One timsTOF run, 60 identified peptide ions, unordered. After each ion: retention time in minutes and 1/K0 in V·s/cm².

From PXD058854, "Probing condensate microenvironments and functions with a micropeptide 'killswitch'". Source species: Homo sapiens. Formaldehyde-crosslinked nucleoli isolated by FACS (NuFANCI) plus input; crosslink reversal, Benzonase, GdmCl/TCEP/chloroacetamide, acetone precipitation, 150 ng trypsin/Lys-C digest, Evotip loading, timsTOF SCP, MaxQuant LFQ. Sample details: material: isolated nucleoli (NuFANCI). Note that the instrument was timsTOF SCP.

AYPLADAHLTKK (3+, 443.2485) RT 20.4 min; 1/K0 = 0.710
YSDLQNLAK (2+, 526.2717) RT 23.8 min; 1/K0 = 0.852
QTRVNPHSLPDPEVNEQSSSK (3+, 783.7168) RT 20.6 min; 1/K0 = 0.934
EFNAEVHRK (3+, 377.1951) RT 11.5 min; 1/K0 = 0.683
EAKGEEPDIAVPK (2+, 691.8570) RT 22.0 min; 1/K0 = 0.966
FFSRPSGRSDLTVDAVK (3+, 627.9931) RT 27.5 min; 1/K0 = 0.849
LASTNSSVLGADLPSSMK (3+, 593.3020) RT 37.6 min; 1/K0 = 0.889
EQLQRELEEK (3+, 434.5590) RT 17.2 min; 1/K0 = 0.707
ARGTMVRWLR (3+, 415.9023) RT 27.6 min; 1/K0 = 0.718
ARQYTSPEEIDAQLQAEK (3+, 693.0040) RT 29.5 min; 1/K0 = 0.941
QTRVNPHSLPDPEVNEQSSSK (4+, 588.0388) RT 20.6 min; 1/K0 = 0.891
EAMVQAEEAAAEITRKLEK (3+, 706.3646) RT 44.1 min; 1/K0 = 0.947
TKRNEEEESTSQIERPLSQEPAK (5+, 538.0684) RT 18.7 min; 1/K0 = 0.864
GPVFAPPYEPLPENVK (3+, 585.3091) RT 42.7 min; 1/K0 = 0.891
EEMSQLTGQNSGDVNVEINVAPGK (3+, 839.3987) RT 37.5 min; 1/K0 = 1.018
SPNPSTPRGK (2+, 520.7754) RT 10.7 min; 1/K0 = 0.815
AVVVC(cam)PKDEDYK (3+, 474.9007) RT 17.8 min; 1/K0 = 0.818
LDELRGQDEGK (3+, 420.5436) RT 13.0 min; 1/K0 = 0.726
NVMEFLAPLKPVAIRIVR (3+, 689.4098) RT 54.0 min; 1/K0 = 0.987
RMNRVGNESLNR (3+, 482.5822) RT 11.9 min; 1/K0 = 0.779
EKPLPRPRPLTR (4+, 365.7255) RT 14.9 min; 1/K0 = 0.723
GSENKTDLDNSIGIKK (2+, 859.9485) RT 18.4 min; 1/K0 = 1.106
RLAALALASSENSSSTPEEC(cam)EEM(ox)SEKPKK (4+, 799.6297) RT 27.8 min; 1/K0 = 0.973
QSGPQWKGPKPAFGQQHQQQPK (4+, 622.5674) RT 20.2 min; 1/K0 = 0.911
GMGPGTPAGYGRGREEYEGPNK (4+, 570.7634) RT 18.0 min; 1/K0 = 0.861
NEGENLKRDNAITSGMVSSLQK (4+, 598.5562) RT 26.7 min; 1/K0 = 0.884
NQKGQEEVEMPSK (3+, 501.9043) RT 14.8 min; 1/K0 = 0.769
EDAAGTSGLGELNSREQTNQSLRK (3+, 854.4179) RT 22.1 min; 1/K0 = 1.042
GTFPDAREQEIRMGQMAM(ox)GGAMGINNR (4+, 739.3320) RT 40.4 min; 1/K0 = 0.963
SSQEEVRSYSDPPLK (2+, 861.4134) RT 20.5 min; 1/K0 = 1.113
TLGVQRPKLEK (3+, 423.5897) RT 17.4 min; 1/K0 = 0.732
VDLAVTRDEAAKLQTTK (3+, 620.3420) RT 27.4 min; 1/K0 = 0.915
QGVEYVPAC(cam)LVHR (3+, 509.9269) RT 32.8 min; 1/K0 = 0.793
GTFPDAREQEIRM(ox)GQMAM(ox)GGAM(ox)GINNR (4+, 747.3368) RT 40.5 min; 1/K0 = 0.967
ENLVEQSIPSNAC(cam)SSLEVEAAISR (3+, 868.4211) RT 44.2 min; 1/K0 = 1.057
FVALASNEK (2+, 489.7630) RT 21.6 min; 1/K0 = 0.824
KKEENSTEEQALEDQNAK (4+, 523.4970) RT 12.8 min; 1/K0 = 0.814
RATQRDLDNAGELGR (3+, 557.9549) RT 15.2 min; 1/K0 = 0.814
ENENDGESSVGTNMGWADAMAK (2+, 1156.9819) RT 37.0 min; 1/K0 = 1.219
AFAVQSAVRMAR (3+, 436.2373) RT 28.7 min; 1/K0 = 0.771
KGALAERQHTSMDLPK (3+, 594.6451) RT 16.7 min; 1/K0 = 0.850
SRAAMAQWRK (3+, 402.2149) RT 13.1 min; 1/K0 = 0.721
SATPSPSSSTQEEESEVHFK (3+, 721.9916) RT 22.6 min; 1/K0 = 0.933
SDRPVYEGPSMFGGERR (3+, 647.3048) RT 27.0 min; 1/K0 = 0.922
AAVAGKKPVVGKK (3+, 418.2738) RT 10.6 min; 1/K0 = 0.703
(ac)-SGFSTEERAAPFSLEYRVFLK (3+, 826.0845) RT 50.8 min; 1/K0 = 1.032
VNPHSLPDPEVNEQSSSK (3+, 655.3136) RT 21.9 min; 1/K0 = 0.837
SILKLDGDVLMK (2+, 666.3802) RT 40.3 min; 1/K0 = 0.992
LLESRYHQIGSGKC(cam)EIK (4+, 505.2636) RT 18.7 min; 1/K0 = 0.809
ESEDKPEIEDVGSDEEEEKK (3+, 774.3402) RT 17.9 min; 1/K0 = 0.996
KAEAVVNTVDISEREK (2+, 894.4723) RT 21.0 min; 1/K0 = 1.161
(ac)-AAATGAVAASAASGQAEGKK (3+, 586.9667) RT 23.2 min; 1/K0 = 0.896
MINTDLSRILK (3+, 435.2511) RT 39.4 min; 1/K0 = 0.742
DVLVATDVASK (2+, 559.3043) RT 27.3 min; 1/K0 = 0.865
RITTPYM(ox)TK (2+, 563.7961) RT 18.8 min; 1/K0 = 0.882
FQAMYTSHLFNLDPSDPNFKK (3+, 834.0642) RT 42.9 min; 1/K0 = 1.010
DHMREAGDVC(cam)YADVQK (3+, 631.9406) RT 18.4 min; 1/K0 = 0.875
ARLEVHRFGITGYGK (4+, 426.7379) RT 25.5 min; 1/K0 = 0.781
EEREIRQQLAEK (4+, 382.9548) RT 13.4 min; 1/K0 = 0.724
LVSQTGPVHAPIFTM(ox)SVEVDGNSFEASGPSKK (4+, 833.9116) RT 44.5 min; 1/K0 = 1.023